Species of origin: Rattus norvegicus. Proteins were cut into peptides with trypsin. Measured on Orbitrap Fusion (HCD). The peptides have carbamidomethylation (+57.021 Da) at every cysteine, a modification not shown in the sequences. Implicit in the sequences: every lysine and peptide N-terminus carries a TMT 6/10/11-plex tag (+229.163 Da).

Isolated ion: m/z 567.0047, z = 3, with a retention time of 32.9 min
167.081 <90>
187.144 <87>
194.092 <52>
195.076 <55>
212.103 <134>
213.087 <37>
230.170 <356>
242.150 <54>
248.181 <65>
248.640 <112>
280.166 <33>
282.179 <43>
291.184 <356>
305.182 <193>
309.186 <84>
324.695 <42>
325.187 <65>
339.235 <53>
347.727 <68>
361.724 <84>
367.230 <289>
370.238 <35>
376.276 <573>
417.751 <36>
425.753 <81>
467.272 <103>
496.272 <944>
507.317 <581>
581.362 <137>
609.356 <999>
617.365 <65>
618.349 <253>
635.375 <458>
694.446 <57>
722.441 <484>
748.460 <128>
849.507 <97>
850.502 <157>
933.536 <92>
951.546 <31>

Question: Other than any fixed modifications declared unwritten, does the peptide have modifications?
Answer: No.

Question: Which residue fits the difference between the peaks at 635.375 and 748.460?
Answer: Observed difference: 113.085. Matching residue: leucine or isoleucine (L/I). Residue mass: 113.084.

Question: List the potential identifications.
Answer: HEIIQTLQMK
Match confidence: secure

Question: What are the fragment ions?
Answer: 609.356 = b3, 496.272 = b2, 507.317 = y2, 376.276 = y1, 722.441 = b4, 635.375 = y3, 230.170 = cleaved tag, 367.230 = b1, 618.349 = y3-NH3, 305.182 = b3^2, 850.502 = b5, 581.362 = a3, 748.460 = y4, 248.640 = b2^2, 467.272 = b6-H2O^2, 849.507 = y5, 933.536 = b6-H2O, 361.724 = b4^2, 425.753 = b5^2, 617.365 = y3-H2O, 694.446 = a4, 242.150 = int IQ, 339.235 = a1, 951.546 = b6

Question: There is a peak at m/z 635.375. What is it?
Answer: Identity of m/z 635.375: y3 - the last 3 residues (QMK), charge 1+.